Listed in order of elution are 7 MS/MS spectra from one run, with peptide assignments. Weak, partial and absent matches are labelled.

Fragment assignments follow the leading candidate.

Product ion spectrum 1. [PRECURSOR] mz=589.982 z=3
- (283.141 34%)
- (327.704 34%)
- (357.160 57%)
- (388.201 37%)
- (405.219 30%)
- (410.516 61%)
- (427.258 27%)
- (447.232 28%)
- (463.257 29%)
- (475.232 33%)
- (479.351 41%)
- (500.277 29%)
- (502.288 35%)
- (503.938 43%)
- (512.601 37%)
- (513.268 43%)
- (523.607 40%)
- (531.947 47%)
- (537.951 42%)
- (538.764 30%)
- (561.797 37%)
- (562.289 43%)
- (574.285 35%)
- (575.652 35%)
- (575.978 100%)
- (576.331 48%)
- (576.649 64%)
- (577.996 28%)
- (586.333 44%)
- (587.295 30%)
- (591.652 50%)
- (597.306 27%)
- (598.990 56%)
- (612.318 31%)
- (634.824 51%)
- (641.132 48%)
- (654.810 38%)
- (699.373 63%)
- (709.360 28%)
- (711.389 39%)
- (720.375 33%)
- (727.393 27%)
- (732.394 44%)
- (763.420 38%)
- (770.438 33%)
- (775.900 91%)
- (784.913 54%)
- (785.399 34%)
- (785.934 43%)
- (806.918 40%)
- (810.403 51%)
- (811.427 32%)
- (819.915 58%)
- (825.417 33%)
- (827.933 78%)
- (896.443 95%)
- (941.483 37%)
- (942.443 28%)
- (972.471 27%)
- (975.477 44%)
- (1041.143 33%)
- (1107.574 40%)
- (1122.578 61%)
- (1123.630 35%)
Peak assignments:
y8: 896.443
y11 2+ +FPK: 634.824
y12 2+ +K[+43.0058]: 720.375
y14 2+ +SQ: 827.933
b4: 500.277
b14 2+: 811.427
y13-NH3 2+: 775.900
Best hit: LSQK[+43.0058]FPKADFTDVTK (very low); LSQKFPKADFTDVTK[+43.0058] (very low)

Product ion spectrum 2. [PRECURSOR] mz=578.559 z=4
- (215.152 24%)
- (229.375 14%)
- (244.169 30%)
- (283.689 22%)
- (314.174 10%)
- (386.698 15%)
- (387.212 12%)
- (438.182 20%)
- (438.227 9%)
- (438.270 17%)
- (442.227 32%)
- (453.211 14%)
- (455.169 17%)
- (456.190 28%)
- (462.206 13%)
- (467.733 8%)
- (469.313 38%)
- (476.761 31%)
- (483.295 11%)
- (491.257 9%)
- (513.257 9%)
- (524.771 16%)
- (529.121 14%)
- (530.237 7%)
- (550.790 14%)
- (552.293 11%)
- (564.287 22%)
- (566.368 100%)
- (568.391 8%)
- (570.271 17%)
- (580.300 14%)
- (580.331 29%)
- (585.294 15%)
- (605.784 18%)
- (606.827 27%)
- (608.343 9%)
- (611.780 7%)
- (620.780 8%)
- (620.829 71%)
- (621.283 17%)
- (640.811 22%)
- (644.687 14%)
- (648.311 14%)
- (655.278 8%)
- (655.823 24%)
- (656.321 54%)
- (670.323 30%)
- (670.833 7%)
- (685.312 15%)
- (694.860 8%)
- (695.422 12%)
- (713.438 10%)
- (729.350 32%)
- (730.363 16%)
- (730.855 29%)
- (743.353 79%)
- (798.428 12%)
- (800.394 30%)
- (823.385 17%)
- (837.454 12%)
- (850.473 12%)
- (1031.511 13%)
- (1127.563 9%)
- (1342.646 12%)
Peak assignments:
y2 +PK: 244.169
y4 +PK: 469.313
y5 +P: 566.368
y5 2+: 283.689
y6 +F: 713.438
b4: 456.190
b13 2+: 743.353
b4-H2O: 438.182
b11-NH3 2+: 611.780
Best hit: C[+39.9949]SKPPC[+57.0215]VSRPSVFIFPPKPK (very low)

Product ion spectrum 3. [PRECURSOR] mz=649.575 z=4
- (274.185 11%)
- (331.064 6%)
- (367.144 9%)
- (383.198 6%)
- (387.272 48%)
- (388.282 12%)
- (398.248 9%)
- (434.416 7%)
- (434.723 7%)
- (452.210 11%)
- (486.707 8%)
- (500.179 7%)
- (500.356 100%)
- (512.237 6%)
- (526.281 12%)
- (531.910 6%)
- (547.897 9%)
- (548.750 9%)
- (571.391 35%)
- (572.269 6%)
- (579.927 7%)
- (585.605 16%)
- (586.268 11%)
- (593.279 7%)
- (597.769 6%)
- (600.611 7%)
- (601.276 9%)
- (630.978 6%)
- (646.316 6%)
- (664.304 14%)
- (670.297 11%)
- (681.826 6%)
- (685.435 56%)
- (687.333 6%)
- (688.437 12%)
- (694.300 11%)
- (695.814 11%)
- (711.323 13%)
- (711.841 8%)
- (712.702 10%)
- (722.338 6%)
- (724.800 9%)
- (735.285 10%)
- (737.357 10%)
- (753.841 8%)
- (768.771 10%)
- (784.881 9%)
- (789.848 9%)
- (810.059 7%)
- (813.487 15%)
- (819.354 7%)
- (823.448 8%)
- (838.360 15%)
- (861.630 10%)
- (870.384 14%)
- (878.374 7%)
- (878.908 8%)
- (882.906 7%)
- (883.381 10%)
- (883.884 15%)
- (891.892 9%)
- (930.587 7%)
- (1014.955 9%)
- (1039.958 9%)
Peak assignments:
y2 +VR: 274.185
y3 +I: 387.272
y4 +L: 500.356
y5 +A: 571.391
y6 +N: 685.435
y7 +Q: 813.487
b12 2+: 789.848
b14 2+ +GF: 891.892
b5-H2O: 670.297
b14-H2O 2+: 882.906
b14-NH3 2+: 883.381
b17-NH3 2+: 1039.958
b14-NH3 2+ M+1: 883.884
Best hit: K[+43.0058]NC[+57.0215]ELFEKHGEYGFQNALIVR (very low); [+43.0058]-KNC[+57.0215]ELFEKHGEYGFQNALIVR (very low)

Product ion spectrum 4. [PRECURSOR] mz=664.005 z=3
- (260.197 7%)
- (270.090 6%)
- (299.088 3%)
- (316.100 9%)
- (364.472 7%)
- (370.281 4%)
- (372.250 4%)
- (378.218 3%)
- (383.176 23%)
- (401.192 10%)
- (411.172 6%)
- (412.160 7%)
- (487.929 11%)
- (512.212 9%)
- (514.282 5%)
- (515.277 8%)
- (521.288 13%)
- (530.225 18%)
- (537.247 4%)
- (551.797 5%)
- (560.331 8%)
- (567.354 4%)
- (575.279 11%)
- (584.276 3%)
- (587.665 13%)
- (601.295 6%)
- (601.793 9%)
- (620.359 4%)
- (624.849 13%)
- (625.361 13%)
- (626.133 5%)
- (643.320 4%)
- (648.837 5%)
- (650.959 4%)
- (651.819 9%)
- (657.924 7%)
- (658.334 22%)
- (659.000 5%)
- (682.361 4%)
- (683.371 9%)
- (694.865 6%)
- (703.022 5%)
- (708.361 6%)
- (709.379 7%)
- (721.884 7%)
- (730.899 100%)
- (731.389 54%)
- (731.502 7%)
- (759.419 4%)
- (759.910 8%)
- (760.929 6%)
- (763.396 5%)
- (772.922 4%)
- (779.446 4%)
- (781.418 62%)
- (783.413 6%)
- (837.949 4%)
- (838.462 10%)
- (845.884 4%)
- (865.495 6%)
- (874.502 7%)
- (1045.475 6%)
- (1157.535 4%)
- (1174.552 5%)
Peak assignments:
y2 +LK: 260.197
y9 2+: 560.331
y10 2+ +E: 624.849
y11 2+ +D: 682.361
y12 2+ +P: 730.899
y13 2+ +T: 781.418
y14 2+ +I: 837.949
b3 +C[+39.9949]AT: 316.100
b5 +IT: 530.225
y3-H2O: 370.281
y7-H2O: 874.502
y12-H2O 2+: 721.884
b4-H2O: 411.172
b5-H2O: 512.212
p-NH3 3+: 658.334
Best hit: C[+39.9949]ATITPDEARVEEFKLK (low)

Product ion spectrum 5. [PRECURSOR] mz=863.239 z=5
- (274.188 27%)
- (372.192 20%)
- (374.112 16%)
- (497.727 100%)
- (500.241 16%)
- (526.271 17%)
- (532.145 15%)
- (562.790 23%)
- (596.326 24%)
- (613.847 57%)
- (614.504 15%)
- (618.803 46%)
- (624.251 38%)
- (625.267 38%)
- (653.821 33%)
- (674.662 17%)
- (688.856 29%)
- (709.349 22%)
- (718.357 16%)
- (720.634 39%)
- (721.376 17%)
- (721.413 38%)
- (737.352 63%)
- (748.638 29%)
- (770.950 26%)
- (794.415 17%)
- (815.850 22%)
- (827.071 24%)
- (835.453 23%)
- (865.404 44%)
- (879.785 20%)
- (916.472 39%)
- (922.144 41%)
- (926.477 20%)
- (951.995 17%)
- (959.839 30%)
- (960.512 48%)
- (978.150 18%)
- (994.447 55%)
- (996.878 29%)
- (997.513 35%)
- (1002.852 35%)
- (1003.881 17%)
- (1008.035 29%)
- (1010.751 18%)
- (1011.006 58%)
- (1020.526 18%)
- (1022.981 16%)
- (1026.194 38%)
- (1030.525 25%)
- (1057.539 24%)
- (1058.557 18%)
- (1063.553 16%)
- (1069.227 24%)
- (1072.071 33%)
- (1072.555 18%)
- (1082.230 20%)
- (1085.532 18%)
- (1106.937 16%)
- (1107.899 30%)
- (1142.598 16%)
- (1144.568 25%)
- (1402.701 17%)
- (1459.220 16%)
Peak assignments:
y2 +VR: 274.188
y11 2+: 613.847
y13 2+ +SK: 721.413
y14 2+ +V: 770.950
y16 3+ +MD: 596.326
y18 2+ +ID: 1008.035
y19 2+ +Q: 1072.071
y24 3+: 922.144
y25 3+ +I: 959.839
y27 3+ +AQ: 1026.194
b5: 624.251
b6 +I: 737.352
b7 +Q: 865.404
b8 +E: 994.447
b8 2+: 497.727
b11 2+ +LQA: 653.821
y3-NH3: 372.192
y19-NH3 2+: 1063.553
a6: 709.349
Best hit: LHDEEIQELQAQIQEQHVQIDMDVSKPDLTAALRDVR at M+1 (low); LHDEEIQELQAQIQ[+0.9840]EQHVQIDMDVSKPDLTAALRDVR (very low); LHDEEIQELQAQIQEQ[+0.9840]HVQIDMDVSKPDLTAALRDVR (very low); LHDEEIQELQAQ[+0.9840]IQEQHVQIDMDVSKPDLTAALRDVR (very low)

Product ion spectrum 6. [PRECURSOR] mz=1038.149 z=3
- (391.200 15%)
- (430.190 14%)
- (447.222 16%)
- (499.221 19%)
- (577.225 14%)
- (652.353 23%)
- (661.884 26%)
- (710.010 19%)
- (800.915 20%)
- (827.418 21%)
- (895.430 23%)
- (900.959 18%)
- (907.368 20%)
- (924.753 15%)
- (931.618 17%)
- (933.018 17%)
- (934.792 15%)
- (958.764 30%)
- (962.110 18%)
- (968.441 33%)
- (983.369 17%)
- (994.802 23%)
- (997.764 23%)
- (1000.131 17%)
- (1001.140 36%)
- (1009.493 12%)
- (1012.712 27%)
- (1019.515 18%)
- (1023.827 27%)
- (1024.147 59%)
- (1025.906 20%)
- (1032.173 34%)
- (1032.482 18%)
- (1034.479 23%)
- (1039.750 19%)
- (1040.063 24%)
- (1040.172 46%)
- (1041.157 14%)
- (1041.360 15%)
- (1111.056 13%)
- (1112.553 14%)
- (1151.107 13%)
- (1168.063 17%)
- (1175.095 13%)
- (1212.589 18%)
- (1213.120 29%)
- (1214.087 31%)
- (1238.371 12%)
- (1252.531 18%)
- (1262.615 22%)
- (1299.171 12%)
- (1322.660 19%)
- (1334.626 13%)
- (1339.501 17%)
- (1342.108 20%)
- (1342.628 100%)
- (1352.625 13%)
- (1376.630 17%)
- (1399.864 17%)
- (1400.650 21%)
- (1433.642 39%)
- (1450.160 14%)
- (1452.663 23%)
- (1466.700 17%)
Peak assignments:
y6 2+: 391.200
y14 2+: 827.418
y15 2+ +F: 900.959
y18 2+ +FC[+57.0215]L: 1111.056
y19 2+ +N: 1168.063
y22 2+ +C[+57.0215]TS: 1342.108
y24 2+ +TD: 1450.160
y25 3+ +V: 1000.131
b4: 430.190
p-NH3 3+: 1032.482
Best hit: [+43.0058]-AVTDC[+57.0215]TSNFC[+57.0215]LFQSTSKDLLFRDDTK (very low)

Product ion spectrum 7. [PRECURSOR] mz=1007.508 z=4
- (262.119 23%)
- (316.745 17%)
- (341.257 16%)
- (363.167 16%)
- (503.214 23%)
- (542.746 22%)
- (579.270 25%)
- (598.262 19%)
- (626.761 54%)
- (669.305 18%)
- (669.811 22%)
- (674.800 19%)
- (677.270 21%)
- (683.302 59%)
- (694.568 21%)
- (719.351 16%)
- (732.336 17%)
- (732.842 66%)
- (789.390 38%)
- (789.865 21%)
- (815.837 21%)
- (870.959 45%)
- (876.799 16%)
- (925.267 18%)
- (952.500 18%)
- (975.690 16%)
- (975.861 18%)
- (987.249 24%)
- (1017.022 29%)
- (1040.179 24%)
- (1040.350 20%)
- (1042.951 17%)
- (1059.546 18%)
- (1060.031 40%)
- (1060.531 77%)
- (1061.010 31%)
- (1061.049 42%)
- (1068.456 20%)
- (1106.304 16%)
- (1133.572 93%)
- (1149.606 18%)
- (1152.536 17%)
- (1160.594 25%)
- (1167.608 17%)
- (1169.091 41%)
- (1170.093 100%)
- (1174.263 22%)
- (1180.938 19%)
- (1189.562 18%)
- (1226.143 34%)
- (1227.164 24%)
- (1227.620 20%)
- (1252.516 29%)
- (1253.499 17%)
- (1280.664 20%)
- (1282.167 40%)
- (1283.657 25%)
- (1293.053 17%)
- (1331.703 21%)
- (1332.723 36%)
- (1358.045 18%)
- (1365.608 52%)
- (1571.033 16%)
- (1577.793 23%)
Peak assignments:
y14 2+: 870.959
y15 2+ +Y: 952.500
y17 2+ +SQ: 1060.031
y18 2+ +F: 1133.572
y19 2+ +A: 1169.091
y21 2+ +LI: 1282.167
y22 2+ +V: 1331.703
b2 +FN: 262.119
b11: 1252.516
b12 +L: 1365.608
y3-H2O: 341.257
y19-NH3 2+: 1160.594
int(FSQ): 363.167
y17 2+ M+1: 1060.531
Best hit: FNDLGEEN[+0.9840]FQGLVLIAFSQYLQQC[+57.0215]PFDEHVKLVK (low); FN[+0.9840]DLGEENFQGLVLIAFSQYLQQC[+57.0215]PFDEHVKLVK (very low); FNDLGEENFQ[+0.9840]GLVLIAFSQYLQQC[+57.0215]PFDEHVKLVK (very low)

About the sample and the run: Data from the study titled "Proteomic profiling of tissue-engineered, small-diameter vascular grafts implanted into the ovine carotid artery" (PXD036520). Source organism: Ovis aries. Proteomic profiling of biodegradable small-diameter tissue-engineered vascular grafts explanted from the sheep carotid artery after long-term implantation, to find molecular signatures of graft remodelling or failure. Grafts are compared with intact contralateral carotid arteries from the same animals. For digestion, trypsin was used. Instrument: timsTOF Pro.